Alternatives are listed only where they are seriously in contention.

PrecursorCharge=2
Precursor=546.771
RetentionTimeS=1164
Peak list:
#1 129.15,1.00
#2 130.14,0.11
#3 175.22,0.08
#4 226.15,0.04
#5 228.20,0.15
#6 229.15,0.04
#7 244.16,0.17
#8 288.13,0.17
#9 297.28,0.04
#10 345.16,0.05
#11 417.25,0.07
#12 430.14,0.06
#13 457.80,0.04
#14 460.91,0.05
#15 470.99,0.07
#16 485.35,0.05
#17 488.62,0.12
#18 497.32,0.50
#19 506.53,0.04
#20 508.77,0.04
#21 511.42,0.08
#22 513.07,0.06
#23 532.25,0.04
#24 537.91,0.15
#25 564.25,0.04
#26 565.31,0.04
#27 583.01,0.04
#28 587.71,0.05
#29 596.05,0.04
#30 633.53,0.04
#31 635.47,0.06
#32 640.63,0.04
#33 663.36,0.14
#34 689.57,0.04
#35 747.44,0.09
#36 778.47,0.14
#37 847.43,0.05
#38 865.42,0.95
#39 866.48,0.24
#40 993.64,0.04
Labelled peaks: 175.22 [y1]; 228.20 [b2]; 288.13 [y2]; 297.28 [b3-H2O]; 417.25 [y3]; 430.14 [b4]; 497.32 [y8++]; 532.25 [y4]; 537.91 [precursor-H2O++]; 663.36 [y5]; 778.47 [y6]; 847.43 [y7-H2O]; 865.42 [y7]; 866.48 [y7 isotope]; 993.64 [y8]
Best match: VKSDMDELR - secure, 99%
Modifications: none | Calculated monoisotopic mass: 1091.5281 Da | Explained intensity: 53% | Bond coverage: 8 of 8 | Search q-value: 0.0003 | Precursor neutral mass: 1091.527 Da

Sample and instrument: Material from Methylorubrum extorquens PA1 was analysed. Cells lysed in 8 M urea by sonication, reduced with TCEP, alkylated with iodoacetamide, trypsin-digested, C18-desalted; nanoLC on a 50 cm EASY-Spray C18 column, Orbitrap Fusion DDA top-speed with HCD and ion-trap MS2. Experimental condition: strain: PA1; material: bacterial cells. Digestion: trypsin. Instrument: Orbitrap Fusion; fragmentation: HCD. The fragment scans are low resolution (about ±0.5 m/z).